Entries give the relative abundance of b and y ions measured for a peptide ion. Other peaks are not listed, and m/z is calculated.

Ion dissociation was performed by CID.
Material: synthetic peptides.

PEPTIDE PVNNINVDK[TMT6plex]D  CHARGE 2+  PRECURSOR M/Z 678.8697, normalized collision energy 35
-----
Masse 197.128 Int. 1 b2
Masse 311.171 Int. 6 b3
Masse 410.224 Int. 2 y5++
Masse 425.214 Int. 17 b4
Masse 466.766 Int. 2 y6++
Masse 491.303 Int. 30 y2
Masse 523.788 Int. 2 y7++
Masse 538.298 Int. 33 b5
Masse 580.809 Int. 14 y8++
Masse 606.330 Int. 73 y3
Masse 612.351 Int. 45 b9++
Masse 630.343 Int. 28 y9++
Masse 652.341 Int. 21 b6
Masse 705.398 Int. 27 y4
Masse 751.410 Int. 16 b7
Masse 819.441 Int. 100 y5
Masse 866.437 Int. 14 b8
Masse 932.525 Int. 18 y6
Masse 1046.568 Int. 10 y7
Masse 1160.611 Int. 11 y8
-----

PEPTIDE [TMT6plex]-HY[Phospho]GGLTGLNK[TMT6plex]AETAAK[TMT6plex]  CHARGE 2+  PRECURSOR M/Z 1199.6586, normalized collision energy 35
-----
Masse 367.229 Int. 10 b1
Masse 376.276 Int. 47 y1
Masse 447.313 Int. 27 y2
Masse 518.350 Int. 27 y3
Masse 554.773 Int. 3 b8++
Masse 610.259 Int. 27 b2
Masse 619.398 Int. 87 y4
Masse 645.893 Int. 3 y8++
Masse 667.280 Int. 10 b3
Masse 702.435 Int. 12 y9++
Masse 724.302 Int. 20 b4
Masse 730.945 Int. 35 y10++
Masse 748.440 Int. 43 y5
Masse 781.469 Int. 7 y11++
Masse 790.424 Int. 11 b10++
Masse 819.477 Int. 59 y6
Masse 825.942 Int. 12 b11++
Masse 837.386 Int. 34 b5
Masse 838.011 Int. 10 y12++
Masse 866.522 Int. 12 y13++
Masse 890.463 Int. 30 b12++
Masse 895.033 Int. 20 y14++
Masse 938.433 Int. 7 b6
Masse 940.987 Int. 17 b13++
Masse 976.506 Int. 25 b14++
Masse 995.455 Int. 15 b7
Masse 1012.024 Int. 94 b15++
Masse 1016.548 Int. 64 y15++
Masse 1108.539 Int. 57 b8
Masse 1176.735 Int. 85 y7
Masse 1222.582 Int. 36 b9
Masse 1290.778 Int. 75 y8
Masse 1403.862 Int. 26 y9
Masse 1460.884 Int. 100 y10
Masse 1561.931 Int. 55 y11
Masse 1579.840 Int. 30 b10
Masse 1650.877 Int. 26 b11
Masse 1675.015 Int. 13 y12
Masse 1732.037 Int. 14 y13
Masse 1779.920 Int. 44 b12
Masse 1789.058 Int. 40 y14
Masse 1952.004 Int. 14 b14
-----

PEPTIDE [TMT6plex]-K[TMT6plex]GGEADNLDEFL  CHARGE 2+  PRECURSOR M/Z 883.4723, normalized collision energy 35
-----
Masse 508.792 Int. 32 b6++
Masse 565.814 Int. 13 b7++
Masse 587.428 Int. 4 b1
Masse 622.356 Int. 11 b8++
Masse 679.869 Int. 100 b9++
Masse 744.391 Int. 79 b10++
Masse 817.925 Int. 49 b11++
Masse 830.514 Int. 5 b4
Masse 901.551 Int. 2 b5
Masse 1016.578 Int. 13 b6
Masse 1130.621 Int. 3 b7
Masse 1243.705 Int. 2 b8
Masse 1358.732 Int. 2 b9
Masse 1487.774 Int. 1 b10
-----

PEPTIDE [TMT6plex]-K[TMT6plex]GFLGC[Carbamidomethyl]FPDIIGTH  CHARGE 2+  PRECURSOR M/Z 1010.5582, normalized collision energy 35
-----
Masse 314.146 Int. 4 y3
Masse 427.230 Int. 5 y4
Masse 540.314 Int. 9 y5
Masse 587.428 Int. 5 b1
Masse 634.865 Int. 13 b7++
Masse 644.450 Int. 1 b2
Masse 655.341 Int. 1 y6
Masse 740.905 Int. 100 b9++
Masse 752.394 Int. 10 y7
Masse 791.518 Int. 5 b3
Masse 797.447 Int. 49 b10++
Masse 853.989 Int. 29 b11++
Masse 882.500 Int. 30 b12++
Masse 899.462 Int. 4 y8
Masse 904.602 Int. 10 b4
Masse 933.023 Int. 23 b13++
Masse 961.624 Int. 5 b5
Masse 1116.514 Int. 5 y10
Masse 1121.654 Int. 7 b6
Masse 1229.598 Int. 2 y11
Masse 1268.723 Int. 22 b7
Masse 1433.688 Int. 4 y13
Masse 1480.802 Int. 31 b9
Masse 1593.886 Int. 14 b10
Masse 1706.970 Int. 17 b11
Masse 1763.992 Int. 4 b12
Masse 1865.040 Int. 6 b13
-----